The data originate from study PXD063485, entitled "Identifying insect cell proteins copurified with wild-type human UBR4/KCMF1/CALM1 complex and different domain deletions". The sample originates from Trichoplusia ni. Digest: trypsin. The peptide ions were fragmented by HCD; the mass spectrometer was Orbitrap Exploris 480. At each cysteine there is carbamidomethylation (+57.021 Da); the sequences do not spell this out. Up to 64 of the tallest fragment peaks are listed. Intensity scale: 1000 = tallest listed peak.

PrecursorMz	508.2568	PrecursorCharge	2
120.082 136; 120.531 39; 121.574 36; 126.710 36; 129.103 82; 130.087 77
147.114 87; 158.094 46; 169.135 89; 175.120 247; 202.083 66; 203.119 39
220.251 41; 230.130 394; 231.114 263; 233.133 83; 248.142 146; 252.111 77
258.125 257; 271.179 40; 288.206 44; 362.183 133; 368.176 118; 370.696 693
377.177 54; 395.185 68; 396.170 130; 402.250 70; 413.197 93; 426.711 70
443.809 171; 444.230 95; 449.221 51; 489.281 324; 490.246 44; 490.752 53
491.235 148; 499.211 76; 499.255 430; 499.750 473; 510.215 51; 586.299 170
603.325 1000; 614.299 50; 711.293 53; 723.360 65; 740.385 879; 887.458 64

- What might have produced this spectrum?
  QFHNSNIR (prob. 99%)

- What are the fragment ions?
  603.33 -> y5, 740.39 -> y6, 370.70 -> y6²⁺, 499.75 -> parent-NH3²⁺, 499.26 -> parent-H2O²⁺, 489.28 -> y4, 258.13 -> b2-H2O, 175.12 -> y1, 586.30 -> y5-NH3, 248.14 -> a2, 120.08 -> F immonium, 362.18 -> y6-NH3²⁺, 396.17 -> b3-NH3, 444.23 -> y7²⁺, 413.20 -> b3, 252.11 -> internal-HN, 402.25 -> y3, 395.19 -> b3-H2O, 202.08 -> internal-NS, 723.36 -> y6-NH3, 887.46 -> y7, 711.29 -> b6-NH3, 510.22 -> b4-NH3, 158.09 -> y1-NH3, 288.21 -> y2, 271.18 -> y2-NH3

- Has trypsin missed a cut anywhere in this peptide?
  It has none.

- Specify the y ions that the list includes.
  y1, y2, y3, y4, y5, y6 and y7.

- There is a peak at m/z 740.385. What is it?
  Assignment for m/z 740.385: y6, i.e. the last 6 residues (HNSNIR), charge 1+.